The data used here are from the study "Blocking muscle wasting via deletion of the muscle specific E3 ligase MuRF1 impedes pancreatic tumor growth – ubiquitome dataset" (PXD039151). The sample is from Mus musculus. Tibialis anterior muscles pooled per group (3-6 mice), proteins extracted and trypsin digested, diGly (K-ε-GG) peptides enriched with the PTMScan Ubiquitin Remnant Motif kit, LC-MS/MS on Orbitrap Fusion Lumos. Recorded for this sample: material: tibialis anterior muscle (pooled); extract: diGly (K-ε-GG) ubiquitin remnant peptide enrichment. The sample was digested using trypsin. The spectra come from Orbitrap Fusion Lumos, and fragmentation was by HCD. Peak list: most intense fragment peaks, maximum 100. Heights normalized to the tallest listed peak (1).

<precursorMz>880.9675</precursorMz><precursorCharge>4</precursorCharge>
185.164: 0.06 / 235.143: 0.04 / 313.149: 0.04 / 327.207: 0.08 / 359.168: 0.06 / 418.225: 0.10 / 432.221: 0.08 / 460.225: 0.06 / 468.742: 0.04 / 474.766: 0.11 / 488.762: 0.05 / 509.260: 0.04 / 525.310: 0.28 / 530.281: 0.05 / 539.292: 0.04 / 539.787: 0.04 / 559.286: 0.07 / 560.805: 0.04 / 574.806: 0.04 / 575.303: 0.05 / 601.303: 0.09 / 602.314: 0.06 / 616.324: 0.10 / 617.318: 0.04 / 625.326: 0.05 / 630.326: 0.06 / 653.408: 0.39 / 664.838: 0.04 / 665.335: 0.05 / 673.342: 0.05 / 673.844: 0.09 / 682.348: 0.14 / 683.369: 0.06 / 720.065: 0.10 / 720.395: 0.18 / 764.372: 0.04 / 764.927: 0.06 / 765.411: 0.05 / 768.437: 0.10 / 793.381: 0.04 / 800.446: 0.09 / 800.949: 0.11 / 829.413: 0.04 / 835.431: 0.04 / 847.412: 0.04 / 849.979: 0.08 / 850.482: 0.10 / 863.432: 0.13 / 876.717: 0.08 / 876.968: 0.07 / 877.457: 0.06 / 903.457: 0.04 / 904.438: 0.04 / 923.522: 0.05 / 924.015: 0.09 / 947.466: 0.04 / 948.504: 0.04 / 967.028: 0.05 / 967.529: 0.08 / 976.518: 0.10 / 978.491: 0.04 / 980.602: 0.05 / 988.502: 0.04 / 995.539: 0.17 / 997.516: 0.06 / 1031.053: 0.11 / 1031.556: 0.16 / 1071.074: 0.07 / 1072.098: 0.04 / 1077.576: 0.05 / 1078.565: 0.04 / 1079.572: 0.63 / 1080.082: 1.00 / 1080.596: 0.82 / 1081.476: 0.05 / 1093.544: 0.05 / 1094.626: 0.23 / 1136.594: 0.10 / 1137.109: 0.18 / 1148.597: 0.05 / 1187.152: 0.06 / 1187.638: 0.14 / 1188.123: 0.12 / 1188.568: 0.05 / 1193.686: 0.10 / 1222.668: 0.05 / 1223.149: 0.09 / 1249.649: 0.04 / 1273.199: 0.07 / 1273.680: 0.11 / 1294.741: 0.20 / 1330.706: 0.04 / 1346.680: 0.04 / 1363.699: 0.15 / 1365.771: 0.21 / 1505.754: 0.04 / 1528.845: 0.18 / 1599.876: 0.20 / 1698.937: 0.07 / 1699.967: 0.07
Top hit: RSDGGKYVITATNPAGSFVAYATVNVLDKPGPVR
Confidence: 0.99
Error: -1.9 ppm | Bonds covered: 24 of 33 | Organism: Mus musculus | Residues the ladder does not order: R1-D3, G4-K6, V26-L27, P30-R34
Labelled peaks: 525.31 y5, 653.41 y6 +K, 327.21 y6++, 768.44 y7 +D, 980.60 y9 +VL, 1094.63 y10 +N, 1193.69 y11 +V, 1294.74 y12 +T, 1365.77 y13 +A, 1528.85 y14 +Y, 764.93 y14++, 1599.88 y15 +A, 800.45 y15++, 1698.94 y16 +V, 849.98 y16++, 923.52 y17++ +F, 967.03 y18++ +S, 995.54 y19++ +G, 1031.05 y20++ +A, 1079.57 y21++ +P, 720.07 y21+++, 1136.59 y22++ +N, 1187.15 y23++ +T, 1222.67 y24++ +A, 1273.20 y25++ +T, 359.17 b3 +RSD, 601.30 b6 +GGK, 764.37 b7 +Y, 863.43 b8 +V, 432.22 b8++, 976.52 b9 +I, 488.76 b9++, 1077.58 b10 +T, 539.29 b10++, 1148.60 b11 +A, 574.81 b11++, 1249.65 b12 +T, 625.33 b12++, 1363.70 b13 +N, 682.35 b13++, 530.28 b16+++ +PAG, 559.29 b17+++ +S, 1071.07 y21-NH3++, 616.32 b12-H2O++, 1346.68 b13-NH3, 673.34 b13-H2O++, 673.84 b13-NH3++, 829.41 b17-H2O++, 903.46 b18-NH3++, 988.50 b20-NH3++, 876.72 precursor-NH3++++, 313.15 internal TNP, 575.30 b11++ isotope, 720.40 y21+++ isotope, 800.95 y15++ isotope, 850.48 y16++ isotope, 876.97 precursor-NH3++++ isotope, 967.53 y18++ isotope, 1031.56 y20++ isotope, 1080.08 y21++ isotope